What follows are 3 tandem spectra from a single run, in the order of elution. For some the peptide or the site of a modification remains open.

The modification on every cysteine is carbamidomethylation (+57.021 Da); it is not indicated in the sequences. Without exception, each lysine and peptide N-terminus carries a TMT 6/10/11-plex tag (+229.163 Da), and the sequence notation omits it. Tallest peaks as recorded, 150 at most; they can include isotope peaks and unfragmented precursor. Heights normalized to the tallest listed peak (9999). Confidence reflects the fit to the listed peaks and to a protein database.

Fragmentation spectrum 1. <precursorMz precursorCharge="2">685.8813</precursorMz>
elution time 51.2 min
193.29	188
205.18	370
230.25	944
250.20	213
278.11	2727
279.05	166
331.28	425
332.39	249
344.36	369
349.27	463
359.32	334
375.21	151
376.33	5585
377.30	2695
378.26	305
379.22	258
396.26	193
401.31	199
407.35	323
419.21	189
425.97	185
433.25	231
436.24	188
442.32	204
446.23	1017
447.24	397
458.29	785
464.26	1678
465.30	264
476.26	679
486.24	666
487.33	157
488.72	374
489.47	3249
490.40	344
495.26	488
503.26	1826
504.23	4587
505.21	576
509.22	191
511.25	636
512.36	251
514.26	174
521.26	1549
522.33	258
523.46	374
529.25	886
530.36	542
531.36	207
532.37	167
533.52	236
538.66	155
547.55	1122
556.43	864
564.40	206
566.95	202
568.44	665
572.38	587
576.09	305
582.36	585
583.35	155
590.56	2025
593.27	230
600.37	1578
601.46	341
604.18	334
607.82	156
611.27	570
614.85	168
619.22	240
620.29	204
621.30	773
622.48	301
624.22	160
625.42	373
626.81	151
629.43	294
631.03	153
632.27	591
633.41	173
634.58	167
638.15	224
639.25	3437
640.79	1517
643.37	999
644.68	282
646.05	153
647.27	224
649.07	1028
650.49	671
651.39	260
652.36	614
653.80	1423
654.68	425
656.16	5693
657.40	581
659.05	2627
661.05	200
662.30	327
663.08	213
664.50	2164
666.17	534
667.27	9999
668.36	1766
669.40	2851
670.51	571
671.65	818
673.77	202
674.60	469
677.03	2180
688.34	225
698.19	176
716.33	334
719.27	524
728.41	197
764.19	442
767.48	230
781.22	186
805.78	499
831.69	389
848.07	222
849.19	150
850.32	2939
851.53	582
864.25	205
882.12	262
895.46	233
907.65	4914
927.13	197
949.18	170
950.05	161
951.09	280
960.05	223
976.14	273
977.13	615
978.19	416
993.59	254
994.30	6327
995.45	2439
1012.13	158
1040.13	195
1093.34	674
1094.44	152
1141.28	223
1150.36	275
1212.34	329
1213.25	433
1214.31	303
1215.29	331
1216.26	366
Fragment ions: none made
Top hit: no confident match

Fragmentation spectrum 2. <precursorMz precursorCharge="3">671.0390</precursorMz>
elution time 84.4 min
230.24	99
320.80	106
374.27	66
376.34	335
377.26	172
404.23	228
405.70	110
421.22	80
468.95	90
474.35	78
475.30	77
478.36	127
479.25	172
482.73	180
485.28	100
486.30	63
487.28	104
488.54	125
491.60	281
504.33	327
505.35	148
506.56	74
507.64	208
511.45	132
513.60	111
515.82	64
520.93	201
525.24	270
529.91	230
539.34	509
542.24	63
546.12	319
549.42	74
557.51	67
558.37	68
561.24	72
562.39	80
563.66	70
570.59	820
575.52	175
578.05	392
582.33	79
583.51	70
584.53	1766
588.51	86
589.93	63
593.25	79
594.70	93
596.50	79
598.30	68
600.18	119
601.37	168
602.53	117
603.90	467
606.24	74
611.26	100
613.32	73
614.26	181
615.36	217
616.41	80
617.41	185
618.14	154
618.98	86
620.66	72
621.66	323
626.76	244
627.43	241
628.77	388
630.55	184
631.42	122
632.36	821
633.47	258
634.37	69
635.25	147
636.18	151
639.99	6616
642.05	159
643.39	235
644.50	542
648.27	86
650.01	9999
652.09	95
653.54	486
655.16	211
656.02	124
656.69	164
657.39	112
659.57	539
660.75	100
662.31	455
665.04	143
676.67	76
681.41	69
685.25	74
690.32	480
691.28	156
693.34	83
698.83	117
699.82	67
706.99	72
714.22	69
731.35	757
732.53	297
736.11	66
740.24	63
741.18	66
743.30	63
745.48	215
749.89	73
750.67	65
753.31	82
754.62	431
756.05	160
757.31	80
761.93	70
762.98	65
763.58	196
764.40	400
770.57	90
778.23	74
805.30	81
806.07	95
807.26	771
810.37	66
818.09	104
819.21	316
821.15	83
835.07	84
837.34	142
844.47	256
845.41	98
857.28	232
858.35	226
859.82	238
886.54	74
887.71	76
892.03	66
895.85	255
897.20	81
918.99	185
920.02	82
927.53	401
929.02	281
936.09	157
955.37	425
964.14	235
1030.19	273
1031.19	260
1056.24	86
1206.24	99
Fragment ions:
376.34 → y1
504.33 → y2
632.36 → y3
731.35 → y4
844.47 → y5
584.53 → b8 2+
690.32 → b10 2+
754.62 → b11 2+
615.36 → y3-NH3
505.35 → y2 isotope
616.41 → y3-NH3 isotope
633.47 → y3 isotope
732.53 → y4 isotope
845.41 → y5 isotope
Top hit: LEEAWGDHLVQQK
ID confidence: 0.85
Modified residues: only the fixed ones; Intensity explained: 14%; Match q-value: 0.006; Order taken from the database: L1-H8

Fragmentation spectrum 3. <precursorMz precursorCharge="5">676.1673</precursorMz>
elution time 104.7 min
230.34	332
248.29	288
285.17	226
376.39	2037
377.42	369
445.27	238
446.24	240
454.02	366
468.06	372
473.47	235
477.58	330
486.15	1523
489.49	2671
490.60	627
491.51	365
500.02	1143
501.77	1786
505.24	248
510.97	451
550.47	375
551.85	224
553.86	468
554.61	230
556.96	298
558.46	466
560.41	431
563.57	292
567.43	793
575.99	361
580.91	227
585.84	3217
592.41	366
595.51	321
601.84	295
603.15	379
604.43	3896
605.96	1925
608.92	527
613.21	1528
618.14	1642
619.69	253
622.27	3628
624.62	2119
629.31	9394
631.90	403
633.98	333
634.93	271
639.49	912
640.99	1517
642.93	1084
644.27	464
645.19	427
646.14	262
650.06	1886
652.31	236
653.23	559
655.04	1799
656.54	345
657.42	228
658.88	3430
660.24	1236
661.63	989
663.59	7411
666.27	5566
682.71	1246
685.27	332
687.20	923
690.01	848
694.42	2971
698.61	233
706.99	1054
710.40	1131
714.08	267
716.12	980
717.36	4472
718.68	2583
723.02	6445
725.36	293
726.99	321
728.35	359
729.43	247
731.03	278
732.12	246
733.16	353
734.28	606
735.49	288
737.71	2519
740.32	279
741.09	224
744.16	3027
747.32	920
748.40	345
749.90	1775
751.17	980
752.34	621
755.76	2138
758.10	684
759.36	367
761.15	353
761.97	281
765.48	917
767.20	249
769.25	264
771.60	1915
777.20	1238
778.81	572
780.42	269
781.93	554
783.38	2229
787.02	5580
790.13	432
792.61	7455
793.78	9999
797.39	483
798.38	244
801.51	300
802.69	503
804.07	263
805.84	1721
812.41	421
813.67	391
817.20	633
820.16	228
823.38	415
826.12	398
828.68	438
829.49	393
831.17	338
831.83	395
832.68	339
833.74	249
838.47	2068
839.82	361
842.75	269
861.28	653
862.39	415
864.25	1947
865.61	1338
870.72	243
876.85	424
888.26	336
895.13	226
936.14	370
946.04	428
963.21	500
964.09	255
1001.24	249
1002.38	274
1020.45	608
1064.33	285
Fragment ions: none made
Top hit: unassigned

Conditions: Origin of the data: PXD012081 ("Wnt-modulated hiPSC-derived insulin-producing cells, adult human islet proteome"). Material from Homo sapiens was analysed. The sample: run type: fraction series; material: hiPSC-derived pancreatic endocrine cells and adult pancreatic islets (mixed in TMT pool); extract: basic pH reversed-phase peptide fraction. Proteins were proteolysed with trypsin. The instrument in this experiment was Orbitrap Fusion; ions were fragmented by CID. Expect fragment mass errors of up to 0.5 m/z.